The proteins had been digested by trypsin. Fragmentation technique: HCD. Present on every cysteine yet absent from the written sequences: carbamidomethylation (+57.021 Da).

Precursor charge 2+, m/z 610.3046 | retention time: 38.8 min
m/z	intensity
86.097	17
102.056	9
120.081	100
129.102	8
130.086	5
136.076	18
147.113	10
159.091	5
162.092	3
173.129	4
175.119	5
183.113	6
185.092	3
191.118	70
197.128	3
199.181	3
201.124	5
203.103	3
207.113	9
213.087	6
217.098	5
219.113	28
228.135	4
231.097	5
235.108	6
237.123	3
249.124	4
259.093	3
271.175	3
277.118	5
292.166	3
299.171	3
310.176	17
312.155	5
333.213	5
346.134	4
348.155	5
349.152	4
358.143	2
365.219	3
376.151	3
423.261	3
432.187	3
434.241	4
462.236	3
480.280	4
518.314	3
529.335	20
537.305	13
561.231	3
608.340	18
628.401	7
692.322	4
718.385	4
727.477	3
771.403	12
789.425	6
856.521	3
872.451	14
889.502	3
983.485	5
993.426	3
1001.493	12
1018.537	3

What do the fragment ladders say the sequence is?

Precursor (2+) at m/z 610.3046: neutral mass 1218.595 Da.

The y ladder begins at 19.018 (water plus a proton) and is read from the C-terminus:
y1 147.113: +128.095 = K
y2 310.176: +163.063 = Y
y3 423.261: +113.085 = L/I
y4 480.280: +57.019 = G
y5 537.305: +57.025 = G
y6 608.340: +71.035 = A
y7 771.403: +163.063 = Y
y8 872.451: +101.048 = T
y9 1001.493: +129.042 = E
Last y ion to MH+: 218.11 = possibly A + F (order not shown)

Take a proton (1.007) as the start and read the b series from the N-terminus:
b2 219.113: +218.106 = possibly A + F (order not shown)
b3 348.155: +129.042 = E

Putting the steps together: (218.106 Da)ETYAGGLYK. This is not a full sequence. Leu and Ile weigh the same, so both are written L.

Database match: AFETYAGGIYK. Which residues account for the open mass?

AF accounts for the 218.106 gap (calc. 218.106).
Whole peptide: calculated 1218.592 Da, measured 1218.595.

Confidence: 99%
Assigned peaks: {"Imm-L/I": 86.10, "Imm-E": 102.06, "Imm-F": 120.08, "y1-H2O+": 129.10, "y1-NH3+": 130.09, "Imm-Y": 136.08, "y1+": 147.11, "a2+": 191.12, "internal ET-CO": 203.10, "internal YA-CO": 207.11, "internal ET-H2O": 213.09, "b2+": 219.11, "internal GGI": 228.14, "internal ET": 231.10, "internal YA": 235.11, "internal FE-CO": 249.12, "internal FE": 277.12, "y2-H2O+": 292.17, "internal AGGI": 299.17, "y2+": 310.18, "b3+": 348.16, "internal YAGG": 349.15, "y3+": 423.26, "y4+": 480.28, "y5+": 537.31, "y6+": 608.34, "y7+": 771.40, "y8+": 872.45, "y9-H2O+": 983.49, "y9+": 1001.49}